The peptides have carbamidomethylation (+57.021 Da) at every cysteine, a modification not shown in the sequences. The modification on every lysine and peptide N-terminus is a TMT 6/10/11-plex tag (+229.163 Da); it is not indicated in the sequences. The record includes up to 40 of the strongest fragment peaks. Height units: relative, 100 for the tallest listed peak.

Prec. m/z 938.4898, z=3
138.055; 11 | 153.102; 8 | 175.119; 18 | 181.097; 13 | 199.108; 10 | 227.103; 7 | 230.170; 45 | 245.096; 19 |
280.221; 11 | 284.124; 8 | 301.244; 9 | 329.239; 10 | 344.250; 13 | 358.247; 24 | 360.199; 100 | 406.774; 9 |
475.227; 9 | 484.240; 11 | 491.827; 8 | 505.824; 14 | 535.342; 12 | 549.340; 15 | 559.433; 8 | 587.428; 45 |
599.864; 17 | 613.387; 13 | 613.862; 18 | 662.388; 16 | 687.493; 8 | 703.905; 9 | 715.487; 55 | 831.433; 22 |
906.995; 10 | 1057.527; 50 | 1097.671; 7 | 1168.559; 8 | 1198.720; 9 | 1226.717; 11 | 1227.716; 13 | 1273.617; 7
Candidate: KQPPTSEPM[Oxidation]ASQPEGSLVDGQR
Confidence in the match: 0.99
Monoisotopic mass: 2812.4431 Da | Precursor mass error: +1.6 ppm | Cleavages seen: 12 of 21 | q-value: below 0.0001 | Source protein: Spectrin beta chain (Sptbn2, Q68FG2) | Stretches of unproven order: P4-T5, M9-Q12, P13-E14, G15-V18, G20-Q21
Peak identities:
y1 175.119
y3 360.199
y4 475.227
y8 831.433
y10 1057.527
b1 587.428
b2 715.487
b2 2+ 358.247
b3 2+ 406.774
b5 2+ 505.824
b6 1097.671
b6 2+ 549.340
b7 1226.717
b7 2+ 613.862
b8 2+ 662.388
y11-NH3 1168.559
a1 559.433
a2 687.493
a7 1198.720
int(PT-H2O) 181.097
int(PT) 199.108
int(EP) 227.103
int(PM[Oxidation]) 245.096
int(PEG) 284.124
int(PEGSL) 484.240
intact tag 230.170
b7 isotope 1227.716

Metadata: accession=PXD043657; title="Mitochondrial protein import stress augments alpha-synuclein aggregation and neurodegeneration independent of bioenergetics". In terms of species, the sample is from Mus musculus. The sample: material: spinal cord, Triton X-100 insoluble fraction; extract: 0.5% Triton X-100 insoluble fraction. The protease here was trypsin. Instrument used: Orbitrap Fusion Lumos.